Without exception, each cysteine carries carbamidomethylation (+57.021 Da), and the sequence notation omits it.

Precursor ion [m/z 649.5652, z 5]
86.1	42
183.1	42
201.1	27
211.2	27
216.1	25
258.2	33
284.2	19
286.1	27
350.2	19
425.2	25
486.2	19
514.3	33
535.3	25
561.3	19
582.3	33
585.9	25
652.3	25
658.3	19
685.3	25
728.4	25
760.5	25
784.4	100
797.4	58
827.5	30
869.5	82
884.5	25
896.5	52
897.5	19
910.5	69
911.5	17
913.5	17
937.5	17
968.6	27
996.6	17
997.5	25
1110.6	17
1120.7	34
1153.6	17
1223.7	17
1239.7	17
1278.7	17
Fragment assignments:
mz,ion
784.4,b14++
910.5,b8+
797.4,b7+
896.5,y15++
86.1,immonium L/I
183.1,b2-H2O+
201.1,b2+
997.5,b9+
216.1,b4++
652.3,y11++
284.2,b3-H2O+
911.5,b8+ 13C
937.5,y16-H2O++
Peptide call: SLTERIPLSNLQTILFNFFGQTSLFKTK (fairly high, 90%)
Matched intensity: 42%; Cleavages seen: 8 of 27; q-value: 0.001; Organism: Homo sapiens; Neutral mass: 3242.790 Da

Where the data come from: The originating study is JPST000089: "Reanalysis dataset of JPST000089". The sample was sourced from Homo sapiens. Experimental condition: strain: TIG-120; material: dermal fibroblast cells. The peptides result from digestion with trypsin. The data come from TripleTOF 5600. The fragment scans are low resolution (about ±0.5 m/z).